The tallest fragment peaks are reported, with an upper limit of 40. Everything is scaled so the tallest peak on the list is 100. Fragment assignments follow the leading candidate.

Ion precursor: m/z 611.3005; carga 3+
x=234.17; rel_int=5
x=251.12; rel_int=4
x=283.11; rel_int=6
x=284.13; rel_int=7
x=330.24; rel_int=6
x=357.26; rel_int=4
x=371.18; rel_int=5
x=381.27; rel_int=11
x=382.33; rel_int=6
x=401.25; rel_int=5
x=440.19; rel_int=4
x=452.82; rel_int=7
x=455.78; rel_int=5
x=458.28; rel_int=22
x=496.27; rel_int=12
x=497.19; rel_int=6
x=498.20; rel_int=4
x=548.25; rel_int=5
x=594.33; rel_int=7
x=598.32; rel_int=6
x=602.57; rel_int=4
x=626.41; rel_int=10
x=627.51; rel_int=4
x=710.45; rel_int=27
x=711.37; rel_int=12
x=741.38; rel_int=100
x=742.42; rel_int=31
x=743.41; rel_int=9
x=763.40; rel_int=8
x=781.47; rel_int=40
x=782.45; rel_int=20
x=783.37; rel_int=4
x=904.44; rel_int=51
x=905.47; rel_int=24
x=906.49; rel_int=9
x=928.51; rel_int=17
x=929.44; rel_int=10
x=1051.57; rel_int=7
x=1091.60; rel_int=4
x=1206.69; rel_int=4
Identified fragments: 234.17 is y2 +SK, 381.27 is y3 +F, 496.27 is y4 +D, 710.45 is y6 +TL, 781.47 is y7 +A, 928.51 is y8 +F, 1091.60 is y9 +Y, 1206.69 is y10 +D, 357.26 is b3 +RAE, 458.28 is b4 +T, 626.41 is b6 +PA, 741.38 is b7 +D, 371.18 is b7 2+, 904.44 is b8 +Y, 452.82 is b8 2+, 1051.57 is b9 +F, 763.40 is y7-H2O, 455.78 is y8-H2O 2+, 440.19 is b4-H2O, 627.51 is b6 iso1, 711.37 is y6 iso1, 742.42 is b7 iso1, 782.45 is y7 iso1, 905.47 is b8 iso1, 929.44 is y8 iso1
Likeliest peptide: RAETPADYFATLDFSK - 0.99
Modifications: none
Molecular formula: C83H122N20O27
Bond coverage: 10 of 15
Neutral mass: 1830.880 Da
Order not fixed by the main ion series: R1-E3, P5-A6, T11-L12, S15-K16

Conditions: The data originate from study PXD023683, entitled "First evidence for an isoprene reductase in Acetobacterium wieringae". enzyme=trypsin. Acquisition details: instrument Orbitrap Fusion Lumos, fragmentation HCD. Expect fragment mass errors of up to 0.5 m/z.